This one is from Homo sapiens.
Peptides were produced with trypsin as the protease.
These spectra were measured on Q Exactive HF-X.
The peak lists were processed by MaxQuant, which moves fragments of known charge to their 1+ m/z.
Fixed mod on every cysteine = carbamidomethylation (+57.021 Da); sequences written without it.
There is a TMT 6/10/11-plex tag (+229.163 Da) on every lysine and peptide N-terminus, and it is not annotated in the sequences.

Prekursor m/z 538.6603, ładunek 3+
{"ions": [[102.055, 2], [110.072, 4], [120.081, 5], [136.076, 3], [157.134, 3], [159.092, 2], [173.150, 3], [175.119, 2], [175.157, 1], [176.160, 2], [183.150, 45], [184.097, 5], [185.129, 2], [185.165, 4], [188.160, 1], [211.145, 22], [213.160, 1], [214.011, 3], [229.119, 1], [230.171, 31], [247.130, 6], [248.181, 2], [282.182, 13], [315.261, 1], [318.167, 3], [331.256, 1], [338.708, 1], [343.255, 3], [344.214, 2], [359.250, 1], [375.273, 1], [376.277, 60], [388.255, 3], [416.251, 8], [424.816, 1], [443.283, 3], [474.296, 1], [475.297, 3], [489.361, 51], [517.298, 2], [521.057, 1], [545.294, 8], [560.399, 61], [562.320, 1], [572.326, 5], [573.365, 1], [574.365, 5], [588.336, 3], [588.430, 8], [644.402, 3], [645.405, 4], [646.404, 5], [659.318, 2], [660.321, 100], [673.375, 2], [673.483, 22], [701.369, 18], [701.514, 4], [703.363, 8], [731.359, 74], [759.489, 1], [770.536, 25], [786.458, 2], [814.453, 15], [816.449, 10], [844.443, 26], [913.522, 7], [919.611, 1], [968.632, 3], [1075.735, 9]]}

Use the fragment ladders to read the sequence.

From precursor m/z 538.6603 and charge 3+, the neutral mass comes to 1612.959 Da.

Reading from the C-terminal end, the y series starts at water plus a proton (19.018):
y1 376.277: +357.259 = K(+229.16)
y2 489.361: +113.084 = L/I
y3 560.399: +71.038 = A
y4 673.483: +113.084 = L/I
y5 770.536: +97.053 = P
Taking the last y ion from MH+ leaves 843.43 = residues not identified by this step

The b series is read from the N-terminus and starts from a proton (1.007):
b1 416.251: +415.244 = W with the terminal +229.16
b2 545.294: +129.043 = E
b3 660.321: +115.027 = D
b4 731.359: +71.038 = A
b5 844.443: +113.084 = L/I

Assigned peptide WEDAIPLALK, theoretical mass 1612.959 Da. Telling L from I takes more than these masses.

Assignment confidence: near certain, 99%
Fragment annotation: b3 = 660.32, b4 = 731.36, y3 = 560.40, y1 = 376.28, y2 = 489.36, int. IP-CO = 183.15, cleaved tag = 230.17, b5 = 844.44, y5 = 770.54, int. IP = 211.15, y4 = 673.48, int. AIP = 282.18, a5 = 816.45, b2 = 545.29, a4 = 703.36, b1 = 416.25, a1 = 388.26, int. AI-CO = 157.13, int. AI = 185.13, Imm-E = 102.06, Imm-W = 159.09, a2 = 517.30, y1-NH3 = 359.25